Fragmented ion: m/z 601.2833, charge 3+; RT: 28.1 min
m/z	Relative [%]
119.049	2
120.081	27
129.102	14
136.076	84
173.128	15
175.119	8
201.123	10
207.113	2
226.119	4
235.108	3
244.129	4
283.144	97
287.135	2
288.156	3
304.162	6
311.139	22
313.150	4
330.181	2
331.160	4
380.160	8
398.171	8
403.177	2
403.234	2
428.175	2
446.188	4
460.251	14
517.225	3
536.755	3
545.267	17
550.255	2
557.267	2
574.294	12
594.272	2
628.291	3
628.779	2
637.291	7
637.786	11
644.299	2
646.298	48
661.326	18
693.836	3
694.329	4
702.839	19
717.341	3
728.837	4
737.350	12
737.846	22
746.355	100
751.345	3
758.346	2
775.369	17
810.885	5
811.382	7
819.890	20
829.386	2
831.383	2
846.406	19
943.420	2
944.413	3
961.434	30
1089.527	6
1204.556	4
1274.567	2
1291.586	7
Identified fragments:
- 175.119: y1 +R
- 304.162: y2 +E
- 403.234: y3 +V
- 460.251: y4 +G
- 574.294: y5 +N
- 661.326: y6 +S
- 775.369: y7 +N
- 846.406: y8 +A
- 961.434: y9 +D
- 1089.527: y10 +K
- 545.267: y10++
- 1204.556: y11 +D
- 1291.586: y12 +S
- 646.298: y12++
- 702.839: y13++ +L
- 746.355: y14++ +S
- 819.890: y15++ +F
- 311.139: b2 +YF
- 398.171: b3 +S
- 287.135: y2-NH3
- 557.267: y5-NH3
- 644.299: y6-NH3
- 758.346: y7-NH3
- 829.386: y8-NH3
- 943.420: y9-H2O
- 944.413: y9-NH3
- 536.755: y10-NH3++
- 594.272: y11-NH3++
- 1274.567: y12-NH3
- 637.291: y12-H2O++
- 637.786: y12-NH3++
- 693.836: y13-H2O++
- 694.329: y13-NH3++
- 737.350: y14-H2O++
- 737.846: y14-NH3++
- 810.885: y15-H2O++
- 811.382: y15-NH3++
- 380.160: b3-H2O
- 283.144: a2
- 173.128: internal SL-CO
- 201.123: internal SL
- 207.113: internal FS-CO
- 235.108: internal FS
- 244.129: internal DK
- 288.156: internal SLS
- 313.150: internal SDK-H2O
- 331.160: internal SDK
- 446.188: internal SDKD
- 120.081: F immonium
- 136.076: Y immonium
Call: YFSLSDKDANSNGVER
Est. probability: 0.99
Molecular formula: C76H116N22O29; Error: +0.1 ppm; Explained intensity: 94%; Bond coverage: 15 of 15; Neutral mass: 1800.828 Da; Order not fixed by the main ion series: none

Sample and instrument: Note that fragmentation was by HCD. Source: synthetic peptides.